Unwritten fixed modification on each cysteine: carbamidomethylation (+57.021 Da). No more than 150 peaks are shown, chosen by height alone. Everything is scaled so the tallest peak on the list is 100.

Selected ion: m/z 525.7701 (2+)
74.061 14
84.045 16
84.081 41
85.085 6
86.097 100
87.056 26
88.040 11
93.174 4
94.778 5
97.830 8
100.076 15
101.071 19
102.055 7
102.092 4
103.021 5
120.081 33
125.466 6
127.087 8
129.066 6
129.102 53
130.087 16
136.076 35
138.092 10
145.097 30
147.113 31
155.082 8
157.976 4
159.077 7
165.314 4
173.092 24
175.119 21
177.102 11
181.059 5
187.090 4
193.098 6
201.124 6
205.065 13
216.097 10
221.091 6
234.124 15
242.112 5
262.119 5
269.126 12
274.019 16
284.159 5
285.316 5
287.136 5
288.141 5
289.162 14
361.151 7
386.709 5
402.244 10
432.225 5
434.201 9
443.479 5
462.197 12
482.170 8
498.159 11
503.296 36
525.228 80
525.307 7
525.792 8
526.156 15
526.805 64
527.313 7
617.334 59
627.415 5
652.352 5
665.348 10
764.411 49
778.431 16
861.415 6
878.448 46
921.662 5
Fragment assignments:
m/z 175.119: y1+ +R
m/z 289.162: y2+ +N
m/z 402.244: y3+ +I
m/z 503.296: y4+ +T
m/z 617.334: y5+ +N
m/z 764.411: y6+ +F
m/z 878.448: y7+ +N
m/z 173.092: b2+ +AT
m/z 287.136: b3+ +N
m/z 434.201: b4+ +F
m/z 861.415: y7-NH3+
m/z 155.082: b2-H2O+
m/z 269.126: b3-H2O+
m/z 145.097: a2+
m/z 216.097: int TN
m/z 234.124: int NF-CO
m/z 262.119: int NF
m/z 74.061: T immonium
m/z 86.097: L/I immonium
m/z 87.056: N immonium
m/z 120.081: F immonium
Likeliest peptide: ATNFNTINR (prob. 99%)
Mods: none
Precursor mass error: +0.2 ppm
Bond coverage: 7 of 8
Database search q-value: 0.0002
From protein: Outer membrane receptor proteins, mostly Fe transport (SAMN05444388_10399, A0A1M5KK44)
Observed mass: 1049.526 Da
Residues whose order the peaks leave open: A1-T2

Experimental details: The sample comes from Flavobacterium johnsoniae. Sample conditions: strain: CJ1827 (streptomycin-resistant derivative of ATCC 17061); material: cell lysate; medium: Casitone Yeast Extract (CYE); extract: anti-GFP co-immunoprecipitation after DSSO cross-linking. Proteolysis was carried out with trypsin. The instrument used was Q Exactive Plus. Peaks come from MaxQuant's processed lists, in which most multiply charged fragments are given as 1+.